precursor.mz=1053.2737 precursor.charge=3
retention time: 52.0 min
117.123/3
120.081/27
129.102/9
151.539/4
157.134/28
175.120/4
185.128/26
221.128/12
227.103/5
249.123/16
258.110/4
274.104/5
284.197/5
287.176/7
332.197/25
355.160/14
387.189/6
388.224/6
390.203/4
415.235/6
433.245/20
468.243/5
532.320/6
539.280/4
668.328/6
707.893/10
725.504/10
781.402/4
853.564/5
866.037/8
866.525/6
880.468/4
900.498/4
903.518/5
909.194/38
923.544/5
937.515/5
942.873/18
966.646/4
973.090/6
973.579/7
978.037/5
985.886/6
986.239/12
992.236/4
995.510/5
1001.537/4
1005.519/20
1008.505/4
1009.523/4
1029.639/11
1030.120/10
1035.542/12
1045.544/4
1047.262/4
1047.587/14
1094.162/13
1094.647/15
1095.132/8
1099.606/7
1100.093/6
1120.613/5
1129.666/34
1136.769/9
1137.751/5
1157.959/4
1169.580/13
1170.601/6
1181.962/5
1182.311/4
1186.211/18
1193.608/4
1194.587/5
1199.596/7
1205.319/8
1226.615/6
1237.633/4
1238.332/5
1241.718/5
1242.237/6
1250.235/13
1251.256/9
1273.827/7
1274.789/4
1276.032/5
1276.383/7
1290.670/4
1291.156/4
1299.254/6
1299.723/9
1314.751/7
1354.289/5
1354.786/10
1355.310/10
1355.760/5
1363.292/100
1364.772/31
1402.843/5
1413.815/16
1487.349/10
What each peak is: 725.50 [y6] | 853.56 [y7] | 966.65 [y8] | 1136.77 [y10] | 1273.83 [y11] | 1402.84 [y12] | 866.04 [y15^2+] | 923.54 [y16^2+] | 973.09 [y17^2+] | 1029.64 [y18^2+] | 1094.16 [y19^2+] | 1129.67 [y20^2+] | 1186.21 [y21^2+] | 1250.24 [y22^2+] | 1314.75 [y23^2+] | 1363.29 [y24^2+] | 1413.82 [y25^2+] | 942.87 [y25^3+] | 1487.35 [y26^2+] | 185.13 [b2] | 332.20 [b3] | 433.25 [b4] | 900.50 [b8] | 129.10 [y1-18] | 1241.72 [y22-17^2+] | 1354.29 [y24-18^2+] | 1354.79 [y24-17^2+] | 415.24 [b4-18] | 157.13 [a2] | 1047.26 [precursor-18^3+] | 1047.59 [precursor-17^3+] | 221.13 [int FT-28] | 227.10 [int PE] | 249.12 [int FT] | 258.11 [int EQ] | 284.20 [int GII] | 355.16 [int PEQ] | 468.24 [int PEQL] | 539.28 [int PEQLA] | 668.33 [int PEQLAE] | 120.08 [immonium F]
Proposed sequence: AIFTPEQLAELVDSIKEHGIIQPLIVRK
Probability correct: 0.99
Lower-ranked matches: none in contention
Modified residues: none
Molecular formula: C145H241N37O41
Mass error: +2.6 ppm
Share of listed intensity explained: 57%
From protein: ParB-like partition protein (Amuc_0133, B2ULT3)
Protein positions: 49-76
Organism: Akkermansia muciniphila

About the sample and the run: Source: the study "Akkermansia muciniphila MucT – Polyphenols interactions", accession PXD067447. This sample is of Akkermansia muciniphila ATCC BAA-835 origin. Experimental condition: strain: MucT (ATCC BAA-835); material: cells; medium: basal medium; treatment: vehicle control; time: 12 h. Proteolysis: trypsin. The fragmentation method was HCD, and the measurements were made on Orbitrap Exploris 480.